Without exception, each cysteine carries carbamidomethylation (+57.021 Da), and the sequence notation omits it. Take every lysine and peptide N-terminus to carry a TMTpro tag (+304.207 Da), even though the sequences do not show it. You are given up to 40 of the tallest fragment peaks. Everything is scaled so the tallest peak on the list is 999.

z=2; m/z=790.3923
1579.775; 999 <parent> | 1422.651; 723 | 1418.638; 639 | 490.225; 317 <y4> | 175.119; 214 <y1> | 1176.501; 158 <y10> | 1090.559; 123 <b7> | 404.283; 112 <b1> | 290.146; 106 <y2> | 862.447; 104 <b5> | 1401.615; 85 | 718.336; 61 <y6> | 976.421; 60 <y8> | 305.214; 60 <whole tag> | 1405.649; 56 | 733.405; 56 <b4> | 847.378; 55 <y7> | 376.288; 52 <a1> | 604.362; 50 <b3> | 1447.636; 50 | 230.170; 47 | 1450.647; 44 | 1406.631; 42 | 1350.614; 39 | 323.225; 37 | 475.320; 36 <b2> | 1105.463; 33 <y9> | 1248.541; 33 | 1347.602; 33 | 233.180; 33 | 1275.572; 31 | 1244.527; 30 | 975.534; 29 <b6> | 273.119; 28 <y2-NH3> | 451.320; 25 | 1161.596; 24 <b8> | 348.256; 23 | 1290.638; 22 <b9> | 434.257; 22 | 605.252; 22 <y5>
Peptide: VAEEELDAEDR (confidence 99%)
PTMs: only the fixed ones
Intensity explained: 58%
Precursor neutral mass: 1578.770 Da
Residues the ladder does not order: none

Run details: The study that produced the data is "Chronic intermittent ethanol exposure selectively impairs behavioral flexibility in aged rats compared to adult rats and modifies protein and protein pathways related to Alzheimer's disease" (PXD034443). Organism of origin: Rattus norvegicus. The proteins had been digested by trypsin. The instrument was Q Exactive HF.